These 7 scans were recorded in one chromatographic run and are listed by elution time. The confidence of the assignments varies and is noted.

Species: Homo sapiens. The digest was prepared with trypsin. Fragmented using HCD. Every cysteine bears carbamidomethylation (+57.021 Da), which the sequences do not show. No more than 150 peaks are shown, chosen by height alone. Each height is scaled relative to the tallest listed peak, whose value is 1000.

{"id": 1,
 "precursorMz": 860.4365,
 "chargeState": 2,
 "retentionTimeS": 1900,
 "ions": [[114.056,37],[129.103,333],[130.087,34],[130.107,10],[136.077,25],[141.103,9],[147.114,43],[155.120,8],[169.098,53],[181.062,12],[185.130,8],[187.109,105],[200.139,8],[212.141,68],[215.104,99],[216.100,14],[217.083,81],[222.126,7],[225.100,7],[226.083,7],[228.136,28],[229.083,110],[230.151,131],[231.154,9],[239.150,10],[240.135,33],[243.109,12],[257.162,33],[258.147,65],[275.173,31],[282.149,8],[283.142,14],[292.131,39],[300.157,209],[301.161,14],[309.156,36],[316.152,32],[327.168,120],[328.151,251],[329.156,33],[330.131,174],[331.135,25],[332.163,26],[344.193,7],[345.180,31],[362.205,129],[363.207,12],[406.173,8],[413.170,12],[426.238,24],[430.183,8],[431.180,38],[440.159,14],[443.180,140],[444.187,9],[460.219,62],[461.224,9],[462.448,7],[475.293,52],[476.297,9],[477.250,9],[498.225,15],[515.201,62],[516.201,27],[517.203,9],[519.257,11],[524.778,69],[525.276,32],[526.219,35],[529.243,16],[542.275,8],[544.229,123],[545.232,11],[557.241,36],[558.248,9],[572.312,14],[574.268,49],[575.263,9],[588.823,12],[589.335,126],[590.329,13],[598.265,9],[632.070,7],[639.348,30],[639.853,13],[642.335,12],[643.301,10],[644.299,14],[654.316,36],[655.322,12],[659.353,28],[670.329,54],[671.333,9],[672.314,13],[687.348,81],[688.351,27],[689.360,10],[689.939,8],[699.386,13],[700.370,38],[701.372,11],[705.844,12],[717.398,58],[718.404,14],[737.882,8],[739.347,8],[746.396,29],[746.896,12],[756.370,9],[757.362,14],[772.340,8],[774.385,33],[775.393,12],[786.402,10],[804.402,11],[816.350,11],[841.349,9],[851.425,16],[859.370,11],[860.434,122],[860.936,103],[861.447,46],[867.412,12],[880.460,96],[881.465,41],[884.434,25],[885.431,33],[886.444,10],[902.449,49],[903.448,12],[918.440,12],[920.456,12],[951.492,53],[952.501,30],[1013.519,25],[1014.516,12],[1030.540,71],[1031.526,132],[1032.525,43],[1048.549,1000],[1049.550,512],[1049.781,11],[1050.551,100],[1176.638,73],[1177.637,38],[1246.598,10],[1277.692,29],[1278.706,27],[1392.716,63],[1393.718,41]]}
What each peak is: y1 = 147.114; y2 = 275.173; y3 = 362.205; y4 = 475.293; y5 = 589.335; y6 = 717.398; y7 = 880.460; y8 = 951.492; y9 = 1048.549; y9^2 = 524.778; y10 = 1176.638; y10^2 = 588.823; y11 = 1277.692; y11^2 = 639.348; y12 = 1392.716; y13^2 = 746.396; b1 = 114.056; b2 = 229.083; b3 = 328.151; b4 = 443.180; b5 = 544.229; b6 = 672.314; y1-H2O = 129.103; y1-NH3 = 130.087; y2-H2O = 257.162; y2-NH3 = 258.147; y3-H2O = 344.193; y3-NH3 = 345.180; y5-NH3 = 572.312; y6-H2O = 699.386; y6-NH3 = 700.370; y9-H2O = 1030.540; y9-NH3 = 1031.526; y13-NH3^2 = 737.882; b5-H2O = 526.219; b6-H2O = 654.316; a3 = 300.157; parent-H2O^2 = 851.425; parent^2 = 860.434; internal PA-CO = 141.103; internal PA = 169.098; internal DV-CO = 187.109; internal NL-CO = 200.139; internal TK-H2O = 212.141; internal DV = 215.104; internal SQ = 216.100; internal DT = 217.083; internal NL = 228.136; internal TK = 230.151; internal QN = 243.109; internal YQ = 292.131; internal VDT = 316.152; internal DVD = 330.131; internal PAY = 332.163; internal YQN = 406.173; internal DVDT = 431.180; internal PAYQ = 460.219; internal YQNL = 519.257; internal PAYQN = 574.268; internal PAYQNL = 687.348; Y immonium = 136.077; y1-H2O 13C = 130.107; internal TK 13C = 231.154; a3 13C = 301.161; b3 13C = 329.156; internal DVD 13C = 331.135; y3 13C = 363.207; b4 13C = 444.187; internal PAYQ 13C = 461.224; y4 13C = 476.297; y9^2 13C = 525.276; b5 13C = 545.232; y11^2 13C = 639.853; b6-H2O 13C = 655.322; internal PAYQNL 13C = 688.351; internal PAYQNL 13C2 = 689.360; y6-NH3 13C = 701.372; y6 13C = 718.404; y13^2 13C = 746.896; parent^2 13C = 860.936; y7 13C = 881.465; y8 13C = 952.501; y9-NH3 13C = 1032.525; y9 13C = 1049.550; y9 13C2 = 1050.551; y10 13C = 1177.637; y11 13C = 1278.706; y12 13C = 1393.718
Candidate: (+42.01)-ADVDTKPAYQNLSQK - 0.99
Protein match: Biorientation of chromosomes in cell division protein 1-like 2 (BOD1L2, Q8IYS8); Protein's organism: Homo sapiens

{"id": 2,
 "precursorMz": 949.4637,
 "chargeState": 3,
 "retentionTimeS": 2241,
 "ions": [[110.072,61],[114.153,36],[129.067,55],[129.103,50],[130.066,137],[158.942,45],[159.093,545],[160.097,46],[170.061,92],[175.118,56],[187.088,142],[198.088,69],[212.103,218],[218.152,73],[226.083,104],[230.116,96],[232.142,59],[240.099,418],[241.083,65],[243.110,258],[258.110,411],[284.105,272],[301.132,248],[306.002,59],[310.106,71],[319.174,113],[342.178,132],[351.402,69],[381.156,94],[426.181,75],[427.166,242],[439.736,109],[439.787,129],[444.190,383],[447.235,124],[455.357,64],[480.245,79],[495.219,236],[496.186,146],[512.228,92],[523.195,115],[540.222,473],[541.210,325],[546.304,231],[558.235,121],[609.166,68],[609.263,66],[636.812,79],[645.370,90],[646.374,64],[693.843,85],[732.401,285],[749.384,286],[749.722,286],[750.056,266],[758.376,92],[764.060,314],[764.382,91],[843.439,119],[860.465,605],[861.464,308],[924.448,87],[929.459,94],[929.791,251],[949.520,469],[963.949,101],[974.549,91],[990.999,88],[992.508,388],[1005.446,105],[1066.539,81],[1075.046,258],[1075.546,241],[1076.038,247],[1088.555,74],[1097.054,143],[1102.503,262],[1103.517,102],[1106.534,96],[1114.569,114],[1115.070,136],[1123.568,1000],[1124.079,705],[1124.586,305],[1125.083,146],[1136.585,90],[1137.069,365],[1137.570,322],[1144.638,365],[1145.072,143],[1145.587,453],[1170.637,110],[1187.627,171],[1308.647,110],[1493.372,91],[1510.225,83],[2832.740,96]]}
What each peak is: y1 = 175.118; y2 = 232.142; y3 = 319.174; y4 = 447.235; y5 = 546.304; y6 = 645.370; y7 = 732.401; y8 = 860.465; y21^2 = 1145.072; b2 = 258.110; b3 = 444.190; b4 = 558.235; y8-NH3 = 843.439; b2-H2O = 240.099; b2-NH3 = 241.083; b3-H2O = 426.181; b3-NH3 = 427.166; b4-H2O = 540.222; b4-NH3 = 541.210; a2 = 230.116; internal PPAND = 495.219; H immonium = 110.072; W immonium = 159.093; W immonium 13C = 160.097; y6 13C = 646.374; y8 13C = 861.464
Candidate: QEWNPPANDN(+0.98)QLHDGLRQSVVQSGR - 0.30; QEWNPPANDNQ(+0.98)LHDGLRQSVVQSGR - 0.25; QEWNPPAN(+0.98)DNQLHDGLRQSVVQSGR - 0.20; QEWNPPANDNQLHDGLRQ(+0.98)SVVQSGR - 0.10
Protein match: Biorientation of chromosomes in cell division protein 1-like 2 (BOD1L2, Q8IYS8); Protein's organism: Homo sapiens

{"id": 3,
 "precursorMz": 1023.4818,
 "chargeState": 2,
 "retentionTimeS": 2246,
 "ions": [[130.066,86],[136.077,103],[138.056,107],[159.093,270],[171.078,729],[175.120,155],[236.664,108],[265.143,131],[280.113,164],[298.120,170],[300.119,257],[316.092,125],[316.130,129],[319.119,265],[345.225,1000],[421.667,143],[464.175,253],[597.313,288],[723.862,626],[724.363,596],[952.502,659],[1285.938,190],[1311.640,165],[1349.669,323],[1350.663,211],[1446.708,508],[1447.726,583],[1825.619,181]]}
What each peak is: y1 = 175.120; y3 = 345.225; y5 = 597.313; y8 = 952.502; y12 = 1349.669; y13 = 1446.708; y13^2 = 723.862; b1 = 171.078; b2 = 300.119; internal EW-H2O = 298.120; internal EW = 316.130; W immonium = 159.093; y13^2 13C = 724.363; y12 13C = 1350.663
Candidate: (+42.01)-QEWNPPANDNQLHDGLR - 0.99
Protein match: Biorientation of chromosomes in cell division protein 1-like 2 (BOD1L2, Q8IYS8); Protein's organism: Homo sapiens

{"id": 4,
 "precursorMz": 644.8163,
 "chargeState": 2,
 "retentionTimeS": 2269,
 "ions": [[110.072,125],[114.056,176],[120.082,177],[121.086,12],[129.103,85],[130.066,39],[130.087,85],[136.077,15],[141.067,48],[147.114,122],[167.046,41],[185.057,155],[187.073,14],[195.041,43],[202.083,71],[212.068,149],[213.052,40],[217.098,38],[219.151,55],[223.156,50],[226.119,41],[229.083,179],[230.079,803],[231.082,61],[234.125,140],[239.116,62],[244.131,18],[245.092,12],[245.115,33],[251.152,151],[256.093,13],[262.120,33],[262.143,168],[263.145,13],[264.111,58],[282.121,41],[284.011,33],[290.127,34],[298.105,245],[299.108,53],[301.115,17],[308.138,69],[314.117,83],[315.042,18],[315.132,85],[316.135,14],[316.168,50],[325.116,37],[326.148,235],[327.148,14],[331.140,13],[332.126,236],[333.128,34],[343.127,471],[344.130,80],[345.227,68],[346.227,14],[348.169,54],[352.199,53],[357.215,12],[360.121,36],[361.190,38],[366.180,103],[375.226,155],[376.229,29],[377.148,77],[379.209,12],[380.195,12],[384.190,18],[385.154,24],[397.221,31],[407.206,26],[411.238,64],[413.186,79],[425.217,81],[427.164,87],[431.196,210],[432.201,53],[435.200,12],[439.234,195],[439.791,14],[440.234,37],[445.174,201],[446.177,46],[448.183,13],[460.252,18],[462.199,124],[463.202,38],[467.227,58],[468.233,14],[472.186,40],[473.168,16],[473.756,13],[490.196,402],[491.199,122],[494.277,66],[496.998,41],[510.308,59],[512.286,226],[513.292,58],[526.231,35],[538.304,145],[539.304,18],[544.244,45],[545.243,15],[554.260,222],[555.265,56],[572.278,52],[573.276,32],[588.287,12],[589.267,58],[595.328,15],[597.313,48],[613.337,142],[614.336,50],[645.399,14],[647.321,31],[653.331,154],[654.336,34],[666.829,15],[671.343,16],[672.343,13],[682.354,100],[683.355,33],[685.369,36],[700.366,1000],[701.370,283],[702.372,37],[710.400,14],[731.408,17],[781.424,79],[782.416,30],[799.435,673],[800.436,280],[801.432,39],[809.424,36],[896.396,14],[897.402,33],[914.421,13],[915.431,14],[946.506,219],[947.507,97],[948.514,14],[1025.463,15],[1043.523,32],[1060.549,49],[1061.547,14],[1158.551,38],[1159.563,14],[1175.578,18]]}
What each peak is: y1 = 147.114; y2 = 262.143; y3 = 375.226; y4 = 512.286; y5 = 613.337; y6 = 700.366; y7 = 799.435; y8 = 946.506; y8^2 = 473.756; y9 = 1060.549; y10 = 1175.578; y10^2 = 588.287; b1 = 114.056; b2 = 229.083; b3 = 343.127; b4 = 490.196; b5 = 589.267; y1-H2O = 129.103; y1-NH3 = 130.087; y2-H2O = 244.131; y2-NH3 = 245.115; y3-H2O = 357.215; y4-H2O = 494.277; y5-H2O = 595.328; y6-H2O = 682.354; y7-H2O = 781.424; y7-NH3 = 782.416; y9-NH3 = 1043.523; y10-NH3 = 1158.551; b3-H2O = 325.116; b4-H2O = 472.186; b4-NH3 = 473.168; b8-H2O = 896.396; a3 = 315.132; a4 = 462.199; internal DN-CO = 202.083; internal HL-CO = 223.156; internal DN = 230.079; internal NF-CO = 234.125; internal TH = 239.116; internal HL = 251.152; internal NF = 262.120; internal STH-H2O = 308.138; internal STH = 326.148; internal THL = 352.199; internal NFV = 361.190; internal HLD = 366.180; internal DNF = 377.148; internal VSTH = 425.217; internal STHL = 439.234; internal THLD = 467.227; H immonium = 110.072; F immonium = 120.082; F immonium 13C = 121.086; internal DN 13C = 231.082; y2 13C = 263.145; a3 13C = 316.135; internal STH 13C = 327.148; b3 13C = 344.130; y3 13C = 376.229; internal STHL 13C = 440.234; a4 13C = 463.202; internal THLD 13C = 468.233; b4 13C = 491.199; y4 13C = 513.292; y5 13C = 614.336; y6-H2O 13C = 683.355; y6 13C = 701.370; y6 13C2 = 702.372; y7 13C = 800.436; y8 13C = 947.507; y8 13C2 = 948.514; y9 13C = 1061.547; y10-NH3 13C = 1159.563
Candidate: (+42.01)-ADNFVSTHLDK - 0.99
Protein match: Biorientation of chromosomes in cell division protein 1-like 2 (BOD1L2, Q8IYS8); Protein's organism: Homo sapiens

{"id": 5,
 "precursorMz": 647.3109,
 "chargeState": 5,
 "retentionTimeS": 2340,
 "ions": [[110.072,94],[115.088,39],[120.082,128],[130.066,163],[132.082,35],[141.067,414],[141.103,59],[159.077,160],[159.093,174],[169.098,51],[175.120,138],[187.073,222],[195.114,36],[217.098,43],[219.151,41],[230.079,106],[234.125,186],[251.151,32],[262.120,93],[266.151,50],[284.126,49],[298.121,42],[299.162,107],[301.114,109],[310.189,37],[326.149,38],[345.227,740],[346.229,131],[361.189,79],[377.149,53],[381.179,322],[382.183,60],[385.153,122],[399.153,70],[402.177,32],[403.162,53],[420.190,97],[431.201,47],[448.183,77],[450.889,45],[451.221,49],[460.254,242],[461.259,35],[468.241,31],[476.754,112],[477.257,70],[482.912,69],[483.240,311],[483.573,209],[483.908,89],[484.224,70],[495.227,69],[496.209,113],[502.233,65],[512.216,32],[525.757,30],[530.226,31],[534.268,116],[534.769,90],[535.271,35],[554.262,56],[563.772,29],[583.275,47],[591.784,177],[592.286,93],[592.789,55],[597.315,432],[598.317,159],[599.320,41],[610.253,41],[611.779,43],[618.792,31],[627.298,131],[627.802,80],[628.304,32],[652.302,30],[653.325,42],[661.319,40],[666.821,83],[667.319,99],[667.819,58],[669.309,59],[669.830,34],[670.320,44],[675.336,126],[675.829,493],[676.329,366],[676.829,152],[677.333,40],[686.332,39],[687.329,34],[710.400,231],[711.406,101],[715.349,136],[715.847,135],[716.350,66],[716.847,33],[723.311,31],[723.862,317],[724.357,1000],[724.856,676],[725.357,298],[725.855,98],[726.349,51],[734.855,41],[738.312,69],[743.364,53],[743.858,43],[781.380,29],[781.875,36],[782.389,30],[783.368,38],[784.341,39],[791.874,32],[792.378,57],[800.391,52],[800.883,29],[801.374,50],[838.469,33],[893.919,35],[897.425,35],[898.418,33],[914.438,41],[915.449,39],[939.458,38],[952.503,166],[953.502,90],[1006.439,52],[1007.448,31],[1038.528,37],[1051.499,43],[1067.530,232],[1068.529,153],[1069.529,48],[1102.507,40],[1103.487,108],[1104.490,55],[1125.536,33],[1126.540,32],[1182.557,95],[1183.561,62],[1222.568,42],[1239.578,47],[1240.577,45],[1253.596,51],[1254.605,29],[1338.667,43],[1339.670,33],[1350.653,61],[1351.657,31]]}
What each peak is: y1 = 175.120; y3 = 345.227; y4 = 460.254; y5 = 597.315; y5^2 = 299.162; y6 = 710.400; y8 = 952.503; y8^2 = 476.754; y9 = 1067.530; y9^2 = 534.268; y10 = 1182.557; y10^2 = 591.784; y11 = 1253.596; y11^2 = 627.298; y12 = 1350.653; y12^2 = 675.829; y12^3 = 450.889; y13^2 = 724.357; y13^3 = 483.240; y14^2 = 781.380; y15^3 = 583.275; b2 = 187.073; b3 = 301.114; b4 = 448.183; b13^2 = 743.364; y8-NH3^2 = 468.241; y9-NH3^2 = 525.757; y11-NH3^2 = 618.792; y12-H2O^2 = 666.821; y12-NH3^2 = 667.319; y13-H2O^2 = 715.349; b5-NH3 = 530.226; b12-H2O^2 = 669.830; a2 = 159.077; a4 = 420.190; internal PA-CO = 141.103; internal PA = 169.098; internal PP = 195.114; internal DN = 230.079; internal NF-CO = 234.125; internal HL = 251.151; internal NF = 262.120; internal PPA = 266.151; internal PAN(+0.98) = 284.126; internal STH = 326.149; internal NFV = 361.189; internal DNF = 377.149; internal PPAN(+0.98) = 381.179; internal PAN(+0.98)D = 399.153; internal PPAN(+0.98)D = 496.209; internal PPAN(+0.98)DN = 610.253; H immonium = 110.072; F immonium = 120.082; W immonium = 159.093; y3 13C = 346.229; internal PPAN(+0.98) 13C = 382.183; y12^3 13C = 451.221; y4 13C = 461.259; y8^2 13C = 477.257; y13^3 13C = 483.573; y13^3 13C2 = 483.908; y9^2 13C = 534.769; y9^2 13C2 = 535.271; y10^2 13C = 592.286; y10^2 13C2 = 592.789; y5 13C = 598.317; y5 13C2 = 599.320; y11^2 13C = 627.802; y11^2 13C2 = 628.304; y12-NH3^2 13C = 667.819; y12^2 13C = 676.329; y12^2 13C2 = 676.829; y12^2 13C3 = 677.333; y6 13C = 711.406; y13-H2O^2 13C = 715.847; y13-H2O^2 13C2 = 716.350; y13-H2O^2 13C3 = 716.847; y13^2 13C = 724.856; y13^2 13C2 = 725.357; y13^2 13C3 = 725.855; b13^2 13C = 743.858; y14^2 13C = 781.875; y8 13C = 953.502; y9 13C = 1068.529; y9 13C2 = 1069.529; y10 13C = 1183.561; y11 13C = 1254.605; y12 13C = 1351.657
Candidate: ADNFVSTHLDKQEWNPPAN(+0.98)DNQLHDGLR - 0.99
Protein match: Biorientation of chromosomes in cell division protein 1-like 2 (BOD1L2, Q8IYS8); Protein's organism: Homo sapiens

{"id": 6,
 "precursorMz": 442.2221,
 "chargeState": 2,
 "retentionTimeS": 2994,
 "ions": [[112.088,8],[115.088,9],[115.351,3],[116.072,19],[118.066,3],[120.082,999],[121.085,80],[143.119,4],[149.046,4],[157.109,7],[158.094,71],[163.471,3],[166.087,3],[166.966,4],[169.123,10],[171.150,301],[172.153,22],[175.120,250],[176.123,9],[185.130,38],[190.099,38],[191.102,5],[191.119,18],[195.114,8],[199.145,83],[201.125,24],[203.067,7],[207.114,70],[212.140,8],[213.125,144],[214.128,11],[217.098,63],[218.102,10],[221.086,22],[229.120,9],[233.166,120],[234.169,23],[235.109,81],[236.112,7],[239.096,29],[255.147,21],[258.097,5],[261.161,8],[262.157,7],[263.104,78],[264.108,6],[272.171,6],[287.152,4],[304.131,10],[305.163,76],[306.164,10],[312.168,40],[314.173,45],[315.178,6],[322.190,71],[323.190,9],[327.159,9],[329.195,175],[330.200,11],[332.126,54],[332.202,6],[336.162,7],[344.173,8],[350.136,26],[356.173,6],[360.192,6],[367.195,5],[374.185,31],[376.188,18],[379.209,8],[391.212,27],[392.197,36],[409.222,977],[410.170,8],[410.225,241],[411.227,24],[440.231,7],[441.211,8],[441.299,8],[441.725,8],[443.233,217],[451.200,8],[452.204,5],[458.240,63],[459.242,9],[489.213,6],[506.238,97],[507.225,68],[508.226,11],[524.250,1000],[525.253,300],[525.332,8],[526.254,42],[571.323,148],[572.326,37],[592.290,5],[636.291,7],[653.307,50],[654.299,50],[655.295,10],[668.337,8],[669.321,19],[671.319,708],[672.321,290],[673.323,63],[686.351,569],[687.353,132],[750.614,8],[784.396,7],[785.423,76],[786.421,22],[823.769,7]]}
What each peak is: y1 = 175.120; y2 = 322.190; y3 = 409.222; y4 = 524.250; y5 = 671.319; y5^2 = 336.162; b2 = 213.125; b3 = 360.192; y1-H2O = 157.109; y1-NH3 = 158.094; y2-NH3 = 305.163; y3-H2O = 391.212; y3-NH3 = 392.197; y4-H2O = 506.238; y4-NH3 = 507.225; y5-H2O = 653.307; y5-NH3 = 654.299; y5-H2O^2 = 327.159; b2-H2O = 195.114; a2 = 185.130; a3 = 332.202; internal DS = 203.067; internal SF-CO = 207.114; internal SF-H2O = 217.098; internal LF-CO = 233.166; internal SF = 235.109; internal LF = 261.161; internal FD = 263.104; internal FDS-H2O = 332.126; internal FDS = 350.136; internal LFD = 376.188; R-NH3 immonium = 112.088; F immonium = 120.082; F immonium 13C = 121.085; y1 13C = 176.123; b2 13C = 214.128; internal SF-H2O 13C = 218.102; internal LF-CO 13C = 234.169; internal SF 13C = 236.112; internal FD 13C = 264.108; y2-NH3 13C = 306.164; y2 13C = 323.190; y3 13C = 410.225; y3 13C2 = 411.227; y4-NH3 13C = 508.226; y4 13C = 525.253; y4 13C2 = 526.254; y5 13C = 672.321; y5 13C2 = 673.323
Candidate: (+42.01)-GLFDSFR - 0.99

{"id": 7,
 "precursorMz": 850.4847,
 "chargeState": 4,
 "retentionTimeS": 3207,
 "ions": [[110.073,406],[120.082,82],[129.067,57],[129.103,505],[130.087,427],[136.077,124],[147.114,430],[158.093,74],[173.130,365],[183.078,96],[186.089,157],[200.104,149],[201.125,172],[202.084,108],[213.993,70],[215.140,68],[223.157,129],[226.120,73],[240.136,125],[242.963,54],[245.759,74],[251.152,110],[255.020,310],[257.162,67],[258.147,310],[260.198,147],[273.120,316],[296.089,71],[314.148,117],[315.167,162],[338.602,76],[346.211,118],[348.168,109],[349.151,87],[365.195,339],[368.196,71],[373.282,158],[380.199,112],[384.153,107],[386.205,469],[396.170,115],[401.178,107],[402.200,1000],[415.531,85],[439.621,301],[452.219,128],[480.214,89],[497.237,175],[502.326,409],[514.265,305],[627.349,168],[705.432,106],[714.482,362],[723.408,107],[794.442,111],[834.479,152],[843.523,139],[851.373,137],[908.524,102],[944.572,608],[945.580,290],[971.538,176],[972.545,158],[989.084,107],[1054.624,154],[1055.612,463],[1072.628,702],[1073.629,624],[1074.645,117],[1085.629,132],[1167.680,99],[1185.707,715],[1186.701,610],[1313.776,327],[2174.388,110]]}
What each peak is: y1 = 147.114; y2 = 260.198; y3 = 373.282; y4 = 502.326; y6 = 714.482; y7 = 843.523; y8 = 944.572; y9 = 1072.628; y10 = 1185.707; y11 = 1313.776; y21^3 = 834.479; y1-H2O = 129.103; y1-NH3 = 130.087; y9-H2O = 1054.624; y9-NH3 = 1055.612; internal SNA = 273.120; internal NAQ = 314.148; internal ISN = 315.167; internal ISNA = 386.205; internal SNAQ = 401.178; y8 13C = 945.580; y9 13C = 1073.629; y10 13C = 1186.701
Candidate: TQ(+0.98)EAIIQIMKMRKKISNAQLQTELVEILK - 0.30; TQEAIIQIMKMRKKISN(+0.98)AQLQTELVEILK - 0.30; TQEAIIQ(+0.98)IMKMRKKISNAQLQTELVEILK - 0.20
Protein match: Cullin-5 (CUL5, Q93034); Protein's organism: Homo sapiens